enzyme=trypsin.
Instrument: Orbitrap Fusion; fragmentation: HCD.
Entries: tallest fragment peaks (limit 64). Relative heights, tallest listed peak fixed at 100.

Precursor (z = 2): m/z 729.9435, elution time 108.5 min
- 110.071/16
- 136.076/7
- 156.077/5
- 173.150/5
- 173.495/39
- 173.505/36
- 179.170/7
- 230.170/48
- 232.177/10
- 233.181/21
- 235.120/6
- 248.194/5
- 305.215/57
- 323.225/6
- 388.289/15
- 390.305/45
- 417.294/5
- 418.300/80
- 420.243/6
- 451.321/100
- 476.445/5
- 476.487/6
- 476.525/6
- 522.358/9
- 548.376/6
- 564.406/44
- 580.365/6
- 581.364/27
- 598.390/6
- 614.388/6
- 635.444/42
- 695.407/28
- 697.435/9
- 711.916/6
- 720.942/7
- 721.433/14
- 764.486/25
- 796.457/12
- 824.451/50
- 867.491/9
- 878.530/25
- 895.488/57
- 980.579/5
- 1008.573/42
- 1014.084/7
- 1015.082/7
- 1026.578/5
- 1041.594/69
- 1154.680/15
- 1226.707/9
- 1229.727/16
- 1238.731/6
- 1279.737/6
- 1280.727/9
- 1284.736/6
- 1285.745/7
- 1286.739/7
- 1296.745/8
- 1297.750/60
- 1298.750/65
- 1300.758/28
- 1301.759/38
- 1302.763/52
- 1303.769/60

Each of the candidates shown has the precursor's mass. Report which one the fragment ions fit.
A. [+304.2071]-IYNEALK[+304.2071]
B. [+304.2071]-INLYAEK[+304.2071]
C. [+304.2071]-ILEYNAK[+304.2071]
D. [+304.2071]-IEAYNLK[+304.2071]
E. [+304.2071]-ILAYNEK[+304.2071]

Final answer: A, [+304.2071]-IYNEALK[+304.2071]. The matched b and y ions number 12 for A, 5 for B, 5 for C, 6 for D and 5 for E.

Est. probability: 99%
Fragment annotation: y1 = 451.321, b1 = 418.300, y6 = 1041.594, b5 = 895.488, whole tag = 305.215, b4 = 824.451, a1 = 390.305, y2 = 564.406, y3 = 635.444, b6 = 1008.573, b3 = 695.407, b2 = 581.364, y4 = 764.486, y5 = 878.530, prec-NH3 2+ = 721.433, a4 = 796.457, a5 = 867.491, prec-H2O 2+ = 720.942, immonium Y = 136.076, a6 = 980.579